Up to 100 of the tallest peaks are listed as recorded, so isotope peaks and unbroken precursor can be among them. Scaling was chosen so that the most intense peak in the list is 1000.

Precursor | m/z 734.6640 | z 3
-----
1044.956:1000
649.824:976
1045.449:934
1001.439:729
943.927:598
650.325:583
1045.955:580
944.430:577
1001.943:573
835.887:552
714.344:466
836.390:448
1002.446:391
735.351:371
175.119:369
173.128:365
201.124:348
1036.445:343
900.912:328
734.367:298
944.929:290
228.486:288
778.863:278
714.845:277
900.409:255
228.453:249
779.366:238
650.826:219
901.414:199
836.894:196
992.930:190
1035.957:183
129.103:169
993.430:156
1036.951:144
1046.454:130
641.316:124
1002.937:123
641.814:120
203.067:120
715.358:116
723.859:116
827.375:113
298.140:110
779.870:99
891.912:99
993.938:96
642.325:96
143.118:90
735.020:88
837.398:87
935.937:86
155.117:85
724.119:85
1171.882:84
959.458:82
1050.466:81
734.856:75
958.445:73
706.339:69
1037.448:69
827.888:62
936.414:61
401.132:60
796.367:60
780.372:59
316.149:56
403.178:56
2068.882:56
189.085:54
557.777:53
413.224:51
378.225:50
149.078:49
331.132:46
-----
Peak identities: 175.119: y1 +R | 413.224: y3 +TH | 958.445: y8 | 557.777: y9 2+ +R | 649.824: y11 2+ +PS | 714.344: y12 2+ +E | 778.863: y13 2+ +E | 835.887: y14 2+ +N | 900.409: y15 2+ +E | 943.927: y16 2+ +S | 1001.439: y17 2+ +D | 1044.956: y18 2+ +S | 201.124: b2 +LS | 316.149: b3 +D | 403.178: b4 +S | 641.316: y11-NH3 2+ | 827.375: y14-NH3 2+ | 992.930: y17-NH3 2+ | 1035.957: y18-H2O 2+ | 1036.445: y18-NH3 2+ | 298.140: b3-H2O | 173.128: a2 | 203.067: int(SD) | 641.814: y11-NH3 2+ M+1 | 650.325: y11 2+ M+1 | 650.826: y11 2+ M+2 | 714.845: y12 2+ M+1 | 779.366: y13 2+ M+1 | 779.870: y13 2+ M+2 | 780.372: y13 2+ M+3 | 836.390: y14 2+ M+1 | 836.894: y14 2+ M+2 | 837.398: y14 2+ M+3 | 900.912: y15 2+ M+1 | 901.414: y15 2+ M+2 | 944.430: y16 2+ M+1 | 944.929: y16 2+ M+2 | 993.430: y17-NH3 2+ M+1 | 993.938: y17-NH3 2+ M+2 | 1001.943: y17 2+ M+1 | 1002.446: y17 2+ M+2 | 1036.951: y18-NH3 2+ M+1 | 1037.448: y18-NH3 2+ M+2 | 1045.449: y18 2+ M+1 | 1045.955: y18 2+ M+2 | 1046.454: y18 2+ M+3
Proposed sequence: LSDSENEEPSRGQMTQTHR
Confidence: 0.99
Lower-ranked matches: none
Modified residues: none | Calculated mass: 2200.9767 Da | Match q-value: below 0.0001 | Taxon: Homo sapiens | Observed mass: 2200.970 Da

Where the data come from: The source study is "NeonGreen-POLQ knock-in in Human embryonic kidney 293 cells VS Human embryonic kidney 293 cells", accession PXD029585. Species sampled: Homo sapiens. Sample details: strain: HEK-293T; material: nuclear extract; extract: mNeonGreen-Trap immunoprecipitation. Proteins were subjected to digestion with trypsin. How were the spectra acquired? On Orbitrap Exploris 480, using HCD.